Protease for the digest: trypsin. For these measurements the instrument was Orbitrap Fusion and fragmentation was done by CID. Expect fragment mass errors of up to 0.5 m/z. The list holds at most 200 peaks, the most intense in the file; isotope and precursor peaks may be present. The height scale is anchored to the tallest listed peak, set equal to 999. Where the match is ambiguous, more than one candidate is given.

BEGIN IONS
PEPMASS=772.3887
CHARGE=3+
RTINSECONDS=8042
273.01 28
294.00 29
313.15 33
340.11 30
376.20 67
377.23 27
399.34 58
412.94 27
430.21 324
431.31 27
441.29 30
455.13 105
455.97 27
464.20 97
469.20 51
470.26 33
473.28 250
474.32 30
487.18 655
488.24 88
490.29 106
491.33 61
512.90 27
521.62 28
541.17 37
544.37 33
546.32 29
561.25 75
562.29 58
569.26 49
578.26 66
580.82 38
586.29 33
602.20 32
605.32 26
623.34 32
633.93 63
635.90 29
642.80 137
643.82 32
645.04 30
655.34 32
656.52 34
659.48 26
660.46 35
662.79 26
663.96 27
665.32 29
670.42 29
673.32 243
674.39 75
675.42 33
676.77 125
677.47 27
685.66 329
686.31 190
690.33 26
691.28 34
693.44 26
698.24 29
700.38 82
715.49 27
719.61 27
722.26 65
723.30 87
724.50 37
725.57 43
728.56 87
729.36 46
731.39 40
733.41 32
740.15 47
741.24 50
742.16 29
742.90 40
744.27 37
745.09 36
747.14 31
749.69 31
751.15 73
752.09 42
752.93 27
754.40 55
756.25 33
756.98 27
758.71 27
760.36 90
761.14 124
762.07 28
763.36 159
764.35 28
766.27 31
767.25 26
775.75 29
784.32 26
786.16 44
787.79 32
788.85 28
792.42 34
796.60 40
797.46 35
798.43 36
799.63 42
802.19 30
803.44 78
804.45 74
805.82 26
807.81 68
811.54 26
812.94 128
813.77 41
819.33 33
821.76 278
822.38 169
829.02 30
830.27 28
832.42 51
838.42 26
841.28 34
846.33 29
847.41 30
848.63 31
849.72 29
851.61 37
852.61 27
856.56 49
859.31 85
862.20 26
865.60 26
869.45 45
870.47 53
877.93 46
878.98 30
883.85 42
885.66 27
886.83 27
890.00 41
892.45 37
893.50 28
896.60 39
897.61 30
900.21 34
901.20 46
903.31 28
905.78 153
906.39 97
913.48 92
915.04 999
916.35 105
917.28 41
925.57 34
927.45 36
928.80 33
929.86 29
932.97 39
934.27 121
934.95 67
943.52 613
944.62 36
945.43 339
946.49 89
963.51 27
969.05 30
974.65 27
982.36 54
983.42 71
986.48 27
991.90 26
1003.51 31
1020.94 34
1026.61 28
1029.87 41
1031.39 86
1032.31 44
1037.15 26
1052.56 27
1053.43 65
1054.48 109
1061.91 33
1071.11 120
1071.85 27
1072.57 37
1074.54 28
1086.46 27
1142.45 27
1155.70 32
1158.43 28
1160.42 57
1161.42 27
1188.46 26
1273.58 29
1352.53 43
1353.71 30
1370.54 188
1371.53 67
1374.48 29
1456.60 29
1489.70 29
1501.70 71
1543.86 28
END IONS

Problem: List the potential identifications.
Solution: DK[TMT6plex]EETLPLEDGWWGPGTR (confidence 99%)

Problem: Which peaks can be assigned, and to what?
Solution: b13++ 915.04, y5+ 487.18, b14++ 943.52, b6+ 945.43, y12++ 685.66, y4+ 430.21, b12++ 821.76, b2+ or b6++ 473.28, y6+ 673.32, y12+ 1370.54, b13-H2O++ 905.78, b9++ 642.80, b12-H2O++ 812.94, y12-H2O++ 676.77, b17++ 1071.11, b2-H2O+ 455.13, y8+ 916.35, b6+ iso1 946.49, y5+ iso1 488.24, y9+ 1031.39, y7+ 859.31, b10++ 700.38, y6+ iso1 674.39, y12+ iso1 1371.53, y10+ 1160.42, b5+ 832.42, y9+ iso1 1032.31, y8+ iso1 917.28, b4+ 731.39, b3+ 602.20, y11+ 1273.58, b11+ 1456.60, y4+ iso1 431.31, b2-H2O+ iso1 455.97, y10+ iso1 1161.42

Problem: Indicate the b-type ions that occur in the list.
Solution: b3, b4, b5, b6, b9, b10, b11, b12, b13, b14 and b17.

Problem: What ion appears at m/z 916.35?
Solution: The m/z 916.35 peak is y8+, meaning the last 8 residues (GWWGPGTR), charge 1+.

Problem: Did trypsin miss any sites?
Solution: missed=1; after K2.

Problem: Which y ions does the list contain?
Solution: y4, y5, y6, y7, y8, y9, y10, y11 and y12.